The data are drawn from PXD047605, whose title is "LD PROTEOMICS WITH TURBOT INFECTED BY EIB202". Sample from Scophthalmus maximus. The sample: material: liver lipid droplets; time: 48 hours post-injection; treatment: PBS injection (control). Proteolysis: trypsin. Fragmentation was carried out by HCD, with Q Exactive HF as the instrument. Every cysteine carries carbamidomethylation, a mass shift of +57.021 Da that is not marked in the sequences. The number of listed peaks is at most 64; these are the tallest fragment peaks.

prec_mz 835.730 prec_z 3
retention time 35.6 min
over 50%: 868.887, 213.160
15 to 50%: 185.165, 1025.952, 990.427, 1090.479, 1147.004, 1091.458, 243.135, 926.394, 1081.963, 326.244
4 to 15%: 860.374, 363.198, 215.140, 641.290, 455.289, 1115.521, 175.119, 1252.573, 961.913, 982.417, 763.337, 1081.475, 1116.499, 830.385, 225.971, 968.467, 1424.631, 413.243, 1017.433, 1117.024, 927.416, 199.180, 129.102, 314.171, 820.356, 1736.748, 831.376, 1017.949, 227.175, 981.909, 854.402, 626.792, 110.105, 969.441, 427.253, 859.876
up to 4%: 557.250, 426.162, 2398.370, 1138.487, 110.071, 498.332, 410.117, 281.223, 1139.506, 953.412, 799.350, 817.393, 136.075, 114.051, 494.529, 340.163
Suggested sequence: VLLEAGADPNTGDHFNNVYDTSR
Confidence: confident
Could also be: n/a
Chemical formula: C107H161N31O39
Calculated monoisotopic mass: 2504.1568 Da
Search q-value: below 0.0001
Source protein: ClpB family mitochondrial disaggregase (CLPB, A0A8D3BCP2)
Protein positions: 105-127
Neutral mass: 2504.168 Da
Order taken from the database: V1-L2, G12-D13, F15-N16, N17-V18, Y19-D20, T21-S22
Annotated peaks: H immonium at 110.071; Y immonium at 136.075; y1+ at 175.119; a2+ at 185.165; int LL-CO at 199.180; b2+ at 213.160; int LE-CO at 215.140; int LL at 227.175; int LE at 243.135; int LEA at 314.171; b3+ at 326.244; y3+ at 363.198; int LLEA at 427.253; b4+ at 455.289; y10++ at 626.792; y5+ at 641.290; y13++ at 763.337; b16-H2O++ at 817.393; y14++ at 820.356; y7+ at 854.402; y15-H2O++ at 859.876; y15-NH3++ at 860.374; y15++ at 868.887; y16++ at 926.394; y17-NH3++ at 953.412; y17++ at 961.913; y18-NH3++ at 981.909; y18-NH3++ isotope at 982.417; y18++ at 990.427; y19-NH3++ at 1017.433; y19++ at 1025.952; y20-H2O++ at 1081.475; y20-NH3++ at 1081.963; y20++ at 1090.479; y9+ at 1115.521; y21-NH3++ at 1138.487; y21++ at 1147.004; y10+ at 1252.573; y12+ at 1424.631; y15+ at 1736.748